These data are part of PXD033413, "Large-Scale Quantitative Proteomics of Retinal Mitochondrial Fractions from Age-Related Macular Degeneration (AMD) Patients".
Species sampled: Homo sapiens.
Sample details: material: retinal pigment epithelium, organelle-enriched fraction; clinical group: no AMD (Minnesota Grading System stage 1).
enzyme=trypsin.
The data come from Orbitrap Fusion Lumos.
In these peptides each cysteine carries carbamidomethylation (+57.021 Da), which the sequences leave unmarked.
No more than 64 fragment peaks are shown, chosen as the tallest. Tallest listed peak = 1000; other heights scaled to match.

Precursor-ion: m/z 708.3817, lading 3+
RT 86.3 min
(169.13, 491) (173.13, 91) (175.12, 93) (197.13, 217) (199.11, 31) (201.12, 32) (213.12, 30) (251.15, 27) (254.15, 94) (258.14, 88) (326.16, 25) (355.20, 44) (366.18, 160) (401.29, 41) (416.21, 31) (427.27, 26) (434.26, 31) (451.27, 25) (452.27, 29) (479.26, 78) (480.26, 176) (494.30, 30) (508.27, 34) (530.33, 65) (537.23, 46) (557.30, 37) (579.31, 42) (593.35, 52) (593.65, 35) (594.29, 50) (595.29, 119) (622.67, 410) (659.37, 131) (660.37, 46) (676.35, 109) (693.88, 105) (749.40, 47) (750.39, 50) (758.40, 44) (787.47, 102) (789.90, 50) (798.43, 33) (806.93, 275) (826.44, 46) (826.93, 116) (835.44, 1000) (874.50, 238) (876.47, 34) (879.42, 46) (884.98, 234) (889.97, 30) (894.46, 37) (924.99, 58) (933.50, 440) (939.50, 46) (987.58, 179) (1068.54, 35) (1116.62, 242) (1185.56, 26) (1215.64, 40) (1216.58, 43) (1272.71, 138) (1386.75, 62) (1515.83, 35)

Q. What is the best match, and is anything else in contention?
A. SGLPVGPENGVELSKEELIR
Reliability: almost certain

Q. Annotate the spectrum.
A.
169.13,internal PV-CO
173.13,internal LS-CO
175.12,y1
197.13,internal PV
201.12,internal LS
254.15,internal PVG
258.14,b3
355.20,b4
401.29,y3
494.30,y8(2+)
530.33,y4
594.29,internal PVGPEN
622.67,y17(3+)
659.37,y5
660.37,y18(3+)
693.88,y12(2+)
749.40,y13-H2O(2+)
758.40,y13(2+)
787.47,y6
806.93,y14(2+)
826.44,y15-H2O(2+)
826.93,y15-NH3(2+)
835.44,y15(2+)
874.50,y7
884.98,y16(2+)
924.99,y17-NH3(2+)
933.50,y17(2+)
987.58,y8
1116.62,y9
1272.71,y11
1386.75,y12